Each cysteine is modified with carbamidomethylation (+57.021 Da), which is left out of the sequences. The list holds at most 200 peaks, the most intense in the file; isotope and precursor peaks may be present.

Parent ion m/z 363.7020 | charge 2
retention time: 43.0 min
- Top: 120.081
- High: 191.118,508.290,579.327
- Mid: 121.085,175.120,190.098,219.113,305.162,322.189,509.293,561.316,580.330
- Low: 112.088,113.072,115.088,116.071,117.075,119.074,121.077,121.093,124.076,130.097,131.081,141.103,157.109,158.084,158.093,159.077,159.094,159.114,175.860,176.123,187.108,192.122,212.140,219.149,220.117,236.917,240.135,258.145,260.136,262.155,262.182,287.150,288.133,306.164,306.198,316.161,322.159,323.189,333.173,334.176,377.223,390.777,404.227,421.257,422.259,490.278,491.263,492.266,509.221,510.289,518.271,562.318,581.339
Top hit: FASVFR
Assignment confidence: firm, 99%
Molecular formula: C35H51N9O8; Monoisotopic mass: 725.3861 Da; Mass error: +4.7 ppm; Intensity explained: 94%; Cleavages seen: 5 of 5; From protein: Tetraspanin-18 (TSPAN18, Q96SJ8); Position in protein: 158-163; Taxon: Homo sapiens; Observed mass: 725.389 Da
Peaks accounted for: 120.081 = imm F; 508.290 = y4; 579.327 = y5; 191.118 = a2; 305.162 = y2-NH3; 509.293 = y4 iso1; 175.120 = y1; 580.330 = y5 iso1; 121.085 = imm F iso1; 219.113 = b2; 561.316 = y5-H2O; 322.189 = y2; 421.257 = y3; 159.114 = SV-CO internal; 158.093 = y1-NH3; 192.122 = a2 iso1; 562.318 = y5-H2O iso1; 187.108 = SV internal; 404.227 = y3-NH3; 240.135 = ASV-H2O internal; 491.263 = y4-NH3; 306.164 = y2-NH3 iso1; 490.278 = y4-H2O; 258.145 = ASV internal; 288.133 = b3-H2O; 323.189 = y2 iso1; 112.088 = imm R-NH3; 176.123 = y1 iso1; 422.259 = y3 iso1; 220.117 = b2 iso1; 159.077 = AS internal; 334.176 = SVF internal; 157.109 = y1-H2O; 492.266 = y4-NH3 iso1; 131.081 = AS-CO internal

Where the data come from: The biological source of the sample is Homo sapiens. Protease for the digest: trypsin. Method used for fragmentation: HCD.